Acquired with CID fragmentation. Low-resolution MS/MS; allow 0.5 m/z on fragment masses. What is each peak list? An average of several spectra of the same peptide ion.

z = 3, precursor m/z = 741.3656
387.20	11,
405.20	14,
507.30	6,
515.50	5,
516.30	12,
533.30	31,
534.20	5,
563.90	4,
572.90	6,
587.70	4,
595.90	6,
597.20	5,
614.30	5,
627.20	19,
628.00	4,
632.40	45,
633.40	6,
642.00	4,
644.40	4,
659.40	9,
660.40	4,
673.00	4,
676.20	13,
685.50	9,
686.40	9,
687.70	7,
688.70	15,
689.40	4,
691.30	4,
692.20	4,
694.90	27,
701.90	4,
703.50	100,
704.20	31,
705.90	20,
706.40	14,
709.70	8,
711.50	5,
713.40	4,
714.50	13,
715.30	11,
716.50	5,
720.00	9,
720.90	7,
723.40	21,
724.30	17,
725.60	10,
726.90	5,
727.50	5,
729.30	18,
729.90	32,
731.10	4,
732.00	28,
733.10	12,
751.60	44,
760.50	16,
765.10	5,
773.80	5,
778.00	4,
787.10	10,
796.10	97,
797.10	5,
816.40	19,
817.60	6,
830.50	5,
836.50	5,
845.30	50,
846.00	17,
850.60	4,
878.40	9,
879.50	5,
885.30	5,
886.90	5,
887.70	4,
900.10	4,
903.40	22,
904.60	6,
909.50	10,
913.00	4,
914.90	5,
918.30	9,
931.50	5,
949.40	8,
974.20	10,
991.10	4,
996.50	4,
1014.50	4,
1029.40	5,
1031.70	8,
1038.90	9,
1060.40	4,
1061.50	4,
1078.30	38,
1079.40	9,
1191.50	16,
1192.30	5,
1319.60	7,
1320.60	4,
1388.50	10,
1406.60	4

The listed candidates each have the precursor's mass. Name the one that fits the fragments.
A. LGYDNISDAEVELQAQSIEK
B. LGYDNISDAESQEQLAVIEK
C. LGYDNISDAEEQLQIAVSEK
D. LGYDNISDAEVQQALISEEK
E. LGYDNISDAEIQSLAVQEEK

Select E (LGYDNISDAEIQSLAVQEEK). Series b and y, matched ions: 10 for A, 10 for B, 11 for C, 11 for D and 21 for E.

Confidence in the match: secure
Peak annotations: 387.20 y3-H2O; 405.20 y3; 516.30 y9++ or y4-NH3; 533.30 y4; 534.20 y4 isotope; 572.90 y10++; 614.30 y5-H2O; 632.40 y5; 633.40 y5 isotope; 673.00 y12++; 676.20 b6; 686.40 y6-NH3; 694.90 b13-H2O++; 703.50 y6; 704.20 b13++; 751.60 b14-H2O++; 760.50 b14++; 787.10 b15-H2O++; 796.10 b15++; 816.40 y7; 817.60 y7 isotope; 830.50 y15++; 845.30 b16++; 878.40 b8; 879.50 b8 isotope; 903.40 y8; 904.60 y8 isotope; 909.50 b17++; 949.40 b9; 974.20 b18++; 1014.50 y9-NH3; 1031.70 y9; 1038.90 b19++; 1078.30 b10; 1079.40 b10 isotope; 1191.50 b11; 1192.30 b11 isotope; 1319.60 b12; 1320.60 b12 isotope; 1406.60 b13